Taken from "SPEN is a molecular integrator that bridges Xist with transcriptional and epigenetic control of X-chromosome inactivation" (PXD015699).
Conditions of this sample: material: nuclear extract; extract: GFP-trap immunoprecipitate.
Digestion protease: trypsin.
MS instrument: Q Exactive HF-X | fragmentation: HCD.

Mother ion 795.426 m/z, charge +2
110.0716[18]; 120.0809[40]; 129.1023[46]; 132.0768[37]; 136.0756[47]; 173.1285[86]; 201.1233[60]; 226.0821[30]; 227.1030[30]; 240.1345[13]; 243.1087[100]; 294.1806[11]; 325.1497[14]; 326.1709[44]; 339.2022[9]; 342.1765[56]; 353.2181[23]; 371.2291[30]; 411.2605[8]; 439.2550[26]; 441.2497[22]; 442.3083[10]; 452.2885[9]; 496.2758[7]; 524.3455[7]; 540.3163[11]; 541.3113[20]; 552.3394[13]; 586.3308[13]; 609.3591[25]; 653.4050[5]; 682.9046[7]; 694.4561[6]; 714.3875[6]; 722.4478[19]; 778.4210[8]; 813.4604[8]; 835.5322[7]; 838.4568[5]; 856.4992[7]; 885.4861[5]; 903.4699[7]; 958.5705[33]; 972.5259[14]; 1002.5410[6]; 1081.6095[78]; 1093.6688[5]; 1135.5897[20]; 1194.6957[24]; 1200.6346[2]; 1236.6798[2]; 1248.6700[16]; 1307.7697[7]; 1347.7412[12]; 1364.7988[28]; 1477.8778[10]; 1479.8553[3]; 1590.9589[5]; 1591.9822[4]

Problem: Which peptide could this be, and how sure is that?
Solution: NQVLYSTMLVFFK, 99%

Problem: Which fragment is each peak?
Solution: {"243.1087": "b2", "342.1765": "b3", "136.0756": "imm. Y", "129.1023": "y1-18", "120.0809": "imm. F", "226.0821": "b2-17", "441.2497": "y3", "1135.5897": "y9", "1248.6700": "y10", "972.5259": "y8", "325.1497": "b3-17", "1347.7412": "y11", "540.3163": "y4", "294.1806": "y2", "653.4050": "y5", "885.4861": "y7"}

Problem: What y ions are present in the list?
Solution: y2, y3, y4, y5, y7, y8, y9, y10 and y11.

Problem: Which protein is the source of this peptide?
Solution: Integrator complex subunit 10 (Ints10, Q8K2A7), residues 308 to 320.